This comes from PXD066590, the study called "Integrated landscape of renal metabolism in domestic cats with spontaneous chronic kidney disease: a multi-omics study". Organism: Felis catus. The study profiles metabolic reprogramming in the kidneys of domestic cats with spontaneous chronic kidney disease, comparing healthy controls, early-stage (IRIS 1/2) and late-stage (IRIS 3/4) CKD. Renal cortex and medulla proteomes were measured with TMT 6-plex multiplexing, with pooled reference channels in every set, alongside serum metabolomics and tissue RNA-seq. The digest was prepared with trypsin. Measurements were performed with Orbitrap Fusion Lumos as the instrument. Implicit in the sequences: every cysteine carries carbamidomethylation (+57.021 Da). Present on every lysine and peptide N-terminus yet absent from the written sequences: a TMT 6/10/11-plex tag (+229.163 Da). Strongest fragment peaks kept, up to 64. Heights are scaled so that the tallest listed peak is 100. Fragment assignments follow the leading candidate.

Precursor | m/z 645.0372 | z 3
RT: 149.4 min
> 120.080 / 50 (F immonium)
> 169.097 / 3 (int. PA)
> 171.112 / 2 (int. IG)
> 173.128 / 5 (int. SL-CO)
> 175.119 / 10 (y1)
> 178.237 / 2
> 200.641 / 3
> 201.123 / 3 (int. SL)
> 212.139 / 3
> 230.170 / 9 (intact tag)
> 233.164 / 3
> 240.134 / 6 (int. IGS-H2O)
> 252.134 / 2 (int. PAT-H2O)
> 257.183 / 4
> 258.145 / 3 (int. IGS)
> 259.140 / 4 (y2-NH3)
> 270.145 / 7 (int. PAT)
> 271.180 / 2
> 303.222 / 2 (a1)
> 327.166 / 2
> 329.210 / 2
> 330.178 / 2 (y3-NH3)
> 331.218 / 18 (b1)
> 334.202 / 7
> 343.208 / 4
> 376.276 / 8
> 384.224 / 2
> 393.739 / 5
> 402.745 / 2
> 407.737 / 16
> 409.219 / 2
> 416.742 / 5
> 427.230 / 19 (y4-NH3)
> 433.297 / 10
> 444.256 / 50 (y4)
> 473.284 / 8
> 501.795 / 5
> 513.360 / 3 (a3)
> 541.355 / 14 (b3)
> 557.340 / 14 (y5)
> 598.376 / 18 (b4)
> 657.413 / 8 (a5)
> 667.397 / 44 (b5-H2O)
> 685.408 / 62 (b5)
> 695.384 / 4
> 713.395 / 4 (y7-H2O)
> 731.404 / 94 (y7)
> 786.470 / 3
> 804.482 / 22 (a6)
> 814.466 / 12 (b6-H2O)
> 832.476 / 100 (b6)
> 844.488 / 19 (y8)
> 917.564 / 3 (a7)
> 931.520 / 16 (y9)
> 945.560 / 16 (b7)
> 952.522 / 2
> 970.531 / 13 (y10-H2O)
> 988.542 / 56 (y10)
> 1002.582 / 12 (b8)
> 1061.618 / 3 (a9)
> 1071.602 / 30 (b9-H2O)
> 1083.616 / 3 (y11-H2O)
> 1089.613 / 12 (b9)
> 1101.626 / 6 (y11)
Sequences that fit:
* TPIGSFLGSLSSLPATR	high, 99%
Modifications: only the fixed ones
Calculated mass: 1932.0883 Da
Bonds covered: 12 of 16
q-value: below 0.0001
Organism: Felis catus
Stretches of unproven order: P2-I3, P14-T16